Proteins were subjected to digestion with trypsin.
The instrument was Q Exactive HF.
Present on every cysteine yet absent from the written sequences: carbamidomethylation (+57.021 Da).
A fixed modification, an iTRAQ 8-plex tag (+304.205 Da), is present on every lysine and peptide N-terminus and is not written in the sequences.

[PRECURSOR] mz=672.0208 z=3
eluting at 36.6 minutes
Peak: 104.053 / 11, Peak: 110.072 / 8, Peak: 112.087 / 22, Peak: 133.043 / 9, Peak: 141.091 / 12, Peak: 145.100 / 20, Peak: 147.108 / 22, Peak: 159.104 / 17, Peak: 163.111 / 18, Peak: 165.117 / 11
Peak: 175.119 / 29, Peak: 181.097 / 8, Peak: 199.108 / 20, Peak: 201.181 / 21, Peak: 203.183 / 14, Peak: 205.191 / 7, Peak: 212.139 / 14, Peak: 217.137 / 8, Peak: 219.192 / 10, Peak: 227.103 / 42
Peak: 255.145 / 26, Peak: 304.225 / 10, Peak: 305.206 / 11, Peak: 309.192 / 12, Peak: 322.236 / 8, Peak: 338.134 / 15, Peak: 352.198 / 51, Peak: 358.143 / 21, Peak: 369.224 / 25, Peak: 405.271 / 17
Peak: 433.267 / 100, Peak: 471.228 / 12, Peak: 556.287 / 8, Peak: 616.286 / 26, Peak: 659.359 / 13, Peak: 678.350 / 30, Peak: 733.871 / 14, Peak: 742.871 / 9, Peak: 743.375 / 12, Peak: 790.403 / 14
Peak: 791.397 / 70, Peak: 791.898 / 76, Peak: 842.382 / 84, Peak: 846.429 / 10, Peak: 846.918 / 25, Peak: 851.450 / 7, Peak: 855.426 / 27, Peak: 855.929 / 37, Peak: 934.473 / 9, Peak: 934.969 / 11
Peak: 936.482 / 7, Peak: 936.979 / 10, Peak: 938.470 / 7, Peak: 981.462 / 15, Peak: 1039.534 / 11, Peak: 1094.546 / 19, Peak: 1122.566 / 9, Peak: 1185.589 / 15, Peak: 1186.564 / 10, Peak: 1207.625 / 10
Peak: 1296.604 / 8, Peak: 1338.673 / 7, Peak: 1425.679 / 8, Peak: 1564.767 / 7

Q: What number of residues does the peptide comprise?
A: 14 amino acid residues.

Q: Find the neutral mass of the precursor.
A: First m/z − 1.00728, then × 3: 2013.041 Da.

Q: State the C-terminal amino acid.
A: Residue: arginine (R).

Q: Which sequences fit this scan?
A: QPEMLLRPESCPPR [confident, 99%]

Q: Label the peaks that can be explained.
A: y1 at 175.119, y3 at 369.224, y5 at 616.286, y7 at 842.382, y9^2 at 556.287, y11^2 at 678.350, y12^2 at 742.871, y13^2 at 791.397, b1 at 433.267, b4 at 790.403, y2-NH3 at 255.145, y3-NH3 at 352.198, y8-NH3 at 981.462, y9-NH3 at 1094.546, y10-NH3 at 1207.625, y11-NH3 at 1338.673, y12-H2O^2 at 733.871, y13-NH3 at 1564.767, a1 at 405.271, internal PE-CO at 199.108, internal PE at 227.103, internal PEM at 358.143, internal PEML at 471.228, immonium M at 104.053, immonium R-NH3 at 112.087, immonium C(cam) at 133.043, y12^2 13C at 743.375, y13^2 13C at 791.898

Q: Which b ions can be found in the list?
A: b1 and b4.

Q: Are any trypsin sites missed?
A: The peptide contains none.